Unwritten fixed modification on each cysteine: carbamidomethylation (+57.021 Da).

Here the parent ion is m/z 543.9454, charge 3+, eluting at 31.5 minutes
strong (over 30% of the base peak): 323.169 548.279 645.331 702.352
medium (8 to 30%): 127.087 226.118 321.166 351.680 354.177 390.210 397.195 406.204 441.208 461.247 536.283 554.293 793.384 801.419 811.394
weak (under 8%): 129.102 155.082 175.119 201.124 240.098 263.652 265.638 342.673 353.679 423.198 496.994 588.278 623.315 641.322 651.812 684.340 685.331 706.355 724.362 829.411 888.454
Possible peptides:
1. PQQSISTSVGPSASQR (99%)
PTMs: none | Formula: C66H112N22O26 | Mass error: +1.6 ppm | Intensity explained: 82% | Protein's organism: Homo sapiens | Measured neutral mass: 1628.814 Da | Order not shown by the fragments: P1-Q2, S14-Q15
Fragment ions: int(GP-CO) at 127.087; int(GP) at 155.082; y1 at 175.119; int(SI) at 201.124; b2 at 226.118; y5-H2O++ at 265.638; y6++ at 323.169; y7-H2O++ at 342.673; y7++ at 351.680; b3 at 354.177; y3 at 390.210; b4-H2O at 423.198; b4 at 441.208; y4 at 461.247; b5-H2O at 536.283; y5 at 548.279; b5 at 554.293; b6-H2O at 623.315; b6 at 641.322; y6 at 645.331; y7-H2O at 684.340; y7-NH3 at 685.331; y7 at 702.352; b7-H2O at 724.362; y8 at 801.419; b8-H2O at 811.394; b8 at 829.411; y9 at 888.454

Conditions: Sample: Homo sapiens. Dissociation method: HCD.